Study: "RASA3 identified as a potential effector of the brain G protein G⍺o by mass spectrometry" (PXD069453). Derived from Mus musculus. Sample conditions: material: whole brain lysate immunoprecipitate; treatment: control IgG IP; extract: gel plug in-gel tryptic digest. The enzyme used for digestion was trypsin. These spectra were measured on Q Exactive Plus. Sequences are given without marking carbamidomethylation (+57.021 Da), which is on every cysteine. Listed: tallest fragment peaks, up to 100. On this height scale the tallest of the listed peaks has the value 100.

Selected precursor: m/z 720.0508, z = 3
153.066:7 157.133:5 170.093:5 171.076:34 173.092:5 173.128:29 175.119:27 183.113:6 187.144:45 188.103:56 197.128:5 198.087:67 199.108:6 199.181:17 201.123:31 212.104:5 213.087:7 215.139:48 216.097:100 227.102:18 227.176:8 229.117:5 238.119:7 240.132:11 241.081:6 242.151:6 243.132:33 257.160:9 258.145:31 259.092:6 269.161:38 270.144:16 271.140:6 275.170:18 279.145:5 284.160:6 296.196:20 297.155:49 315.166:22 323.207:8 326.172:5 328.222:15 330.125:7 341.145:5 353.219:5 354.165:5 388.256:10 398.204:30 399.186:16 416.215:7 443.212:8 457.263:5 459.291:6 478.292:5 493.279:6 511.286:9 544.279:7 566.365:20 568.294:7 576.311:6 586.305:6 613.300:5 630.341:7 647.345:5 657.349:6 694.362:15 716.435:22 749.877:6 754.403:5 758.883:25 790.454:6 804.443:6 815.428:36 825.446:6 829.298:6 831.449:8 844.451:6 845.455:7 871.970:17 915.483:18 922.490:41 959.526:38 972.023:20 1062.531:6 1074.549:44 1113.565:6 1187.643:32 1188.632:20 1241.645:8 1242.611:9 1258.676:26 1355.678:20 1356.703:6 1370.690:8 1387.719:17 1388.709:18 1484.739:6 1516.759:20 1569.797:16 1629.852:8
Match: NTVTLLEEALDQDRTALQK
Match probability: 0.99
Formula: C91H156N26O34; Theoretical neutral mass: 2157.1277 Da; Intensity explained: 68%; Source protein: Arf-GAP with SH3 domain, ANK repeat and PH domain-containing protein 1 (Asap1, Q9QWY8); Organism: Mus musculus; Order taken from the database: N1-T2, Q12-D13, R14-T15, Q18-K19
Peak annotations: [(275.17, "y2"), (388.26, "y3"), (459.29, "y4"), (716.44, "y6"), (959.53, "y8"), (1074.55, "y9"), (1187.64, "y10"), (1258.68, "y11"), (1387.72, "y12"), (694.36, "y12++"), (1516.76, "y13"), (758.88, "y13++"), (1629.85, "y14"), (815.43, "y14++"), (871.97, "y15++"), (922.49, "y16++"), (972.02, "y17++"), (216.10, "b2"), (315.17, "b3"), (416.22, "b4"), (257.16, "y2-H2O"), (258.15, "y2-NH3"), (1241.65, "y11-NH3"), (1370.69, "y12-NH3"), (749.88, "y13-H2O++"), (198.09, "b2-H2O"), (297.16, "b3-H2O"), (398.20, "b4-H2O"), (399.19, "b4-NH3"), (511.29, "b5-H2O"), (754.40, "b7-NH3"), (188.10, "a2"), (173.09, "internal TA"), (173.13, "internal TV-CO"), (183.11, "internal TV-H2O"), (187.14, "internal TL-CO"), (197.13, "internal TL-H2O"), (199.18, "internal LL-CO"), (201.12, "internal TV"), (215.14, "internal TL"), (227.18, "internal LL"), (229.12, "internal LD"), (241.08, "internal EE-H2O"), (242.15, "internal LQ"), (243.13, "internal LE"), (259.09, "internal EE"), (328.22, "internal TLL"), (443.21, "internal LEEA"), (457.26, "internal TLLE")]